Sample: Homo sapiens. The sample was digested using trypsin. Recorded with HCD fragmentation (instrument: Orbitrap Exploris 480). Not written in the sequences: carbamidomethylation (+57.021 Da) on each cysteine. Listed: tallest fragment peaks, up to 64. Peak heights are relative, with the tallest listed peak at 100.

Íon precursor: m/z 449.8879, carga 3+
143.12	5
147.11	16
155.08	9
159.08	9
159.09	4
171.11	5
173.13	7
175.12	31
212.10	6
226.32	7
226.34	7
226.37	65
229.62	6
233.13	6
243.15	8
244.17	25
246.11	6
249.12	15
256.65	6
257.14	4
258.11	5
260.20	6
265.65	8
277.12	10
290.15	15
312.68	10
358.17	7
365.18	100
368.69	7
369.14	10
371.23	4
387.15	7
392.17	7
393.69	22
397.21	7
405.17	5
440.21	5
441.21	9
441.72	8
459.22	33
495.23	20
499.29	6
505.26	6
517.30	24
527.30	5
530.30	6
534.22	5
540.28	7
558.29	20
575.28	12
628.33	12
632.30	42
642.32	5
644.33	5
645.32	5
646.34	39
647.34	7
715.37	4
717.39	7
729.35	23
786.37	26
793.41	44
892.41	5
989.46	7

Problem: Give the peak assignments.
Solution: y(1) +R (175.12), y(3) +GC (392.17), y(4) +I (505.26), y(5) +H (642.32), y(6) +S (729.35), y(6)^2 (365.18), y(7) +Y (892.41), y(8) +P (989.46), y(8)^2 (495.23), b(2) +TG (159.08), b(3) +S (246.11)

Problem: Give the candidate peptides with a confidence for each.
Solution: TGSLPYSHIGCR, near certain, 99%

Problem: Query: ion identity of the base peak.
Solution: m/z 365.18 corresponds to y(6)^2, i.e. the last 6 residues (SHIGCR), charge 2+.